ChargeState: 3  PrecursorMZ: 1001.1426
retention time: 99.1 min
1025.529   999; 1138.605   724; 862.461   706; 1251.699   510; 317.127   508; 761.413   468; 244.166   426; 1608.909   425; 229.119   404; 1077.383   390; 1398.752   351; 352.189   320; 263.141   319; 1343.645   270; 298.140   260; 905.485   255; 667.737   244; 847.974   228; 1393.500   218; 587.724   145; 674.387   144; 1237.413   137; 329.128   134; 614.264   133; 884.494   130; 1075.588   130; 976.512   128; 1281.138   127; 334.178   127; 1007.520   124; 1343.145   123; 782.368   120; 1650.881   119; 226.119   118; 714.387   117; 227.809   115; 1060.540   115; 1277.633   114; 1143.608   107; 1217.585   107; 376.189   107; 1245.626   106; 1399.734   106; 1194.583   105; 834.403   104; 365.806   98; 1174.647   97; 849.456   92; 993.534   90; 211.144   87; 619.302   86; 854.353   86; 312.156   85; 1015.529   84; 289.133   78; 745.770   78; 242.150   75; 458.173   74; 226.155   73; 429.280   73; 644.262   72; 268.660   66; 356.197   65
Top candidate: GVC[Carbamidomethyl]PAEWM[Oxidation]DSEDPLFILYTSGSTGKPK
How sure: probable, 90%
Modified residues: carbamidomethylation on C3 and oxidation on M8
Error: +5.8 ppm
Intensity explained: 56%
Bond coverage: 12 of 26
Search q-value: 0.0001
Observed mass: 3000.406 Da
Marked peaks:
  1025.529 y10
  1138.605 y11
  862.461 y9
  1251.699 y12
  317.127 b3
  761.413 y8
  244.166 y2
  1608.909 y15
  1398.752 y13
  1343.645 y24++ isotope
  298.140 int. PAE
  1393.500 b12
  674.387 y7
  329.128 int. C[Carbamidomethyl]PA
  614.264 b6
  1007.520 y10-H2O
  1343.145 y24++
  1194.583 y21++
  211.144 int. PL
  289.133 a3
  458.173 int. C[Carbamidomethyl]PAE
  226.155 y2-H2O
  429.280 y4

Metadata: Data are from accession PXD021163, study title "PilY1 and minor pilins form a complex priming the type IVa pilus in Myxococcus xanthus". This sample is of Myxococcus xanthus DK 1622 origin. Conditions of this sample: strain: DK1622 derivative. The protease here was trypsin. Measurements were performed with Q Exactive as the instrument.